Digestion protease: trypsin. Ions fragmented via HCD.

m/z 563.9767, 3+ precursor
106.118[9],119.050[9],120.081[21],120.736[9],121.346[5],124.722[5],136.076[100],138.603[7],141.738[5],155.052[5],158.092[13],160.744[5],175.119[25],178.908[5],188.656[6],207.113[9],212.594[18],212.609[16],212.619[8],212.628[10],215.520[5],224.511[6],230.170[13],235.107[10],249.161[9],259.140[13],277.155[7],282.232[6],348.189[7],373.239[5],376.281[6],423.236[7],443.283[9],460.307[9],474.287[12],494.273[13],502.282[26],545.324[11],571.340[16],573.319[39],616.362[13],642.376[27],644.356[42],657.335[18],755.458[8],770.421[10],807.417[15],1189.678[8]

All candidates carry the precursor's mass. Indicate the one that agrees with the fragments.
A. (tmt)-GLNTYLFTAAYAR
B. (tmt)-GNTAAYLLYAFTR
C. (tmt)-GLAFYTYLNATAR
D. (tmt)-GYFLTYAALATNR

B: (tmt)-GNTAAYLLYAFTR. b and y ions matched: 1 for A, 9 for B, 1 for C and 1 for D.

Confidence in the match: secure, 99%
Matched peaks: immonium F at 120.081 | immonium Y at 136.076 | y1-NH3 at 158.092 | y1 at 175.119 | internal AY-CO at 207.113 | whole tag at 230.170 | internal AY at 235.107 | internal YL-CO at 249.161 | y2-NH3 at 259.140 | internal YL at 277.155 | internal AYL at 348.189 | a2 at 373.239 | y3 at 423.236 | a3 at 474.287 | y4 at 494.273 | b3 at 502.282 | a4 at 545.324 | b4 at 573.319 | a5 at 616.362 | b5 at 644.356 | y5 at 657.335 | y6 at 770.421 | b6 at 807.417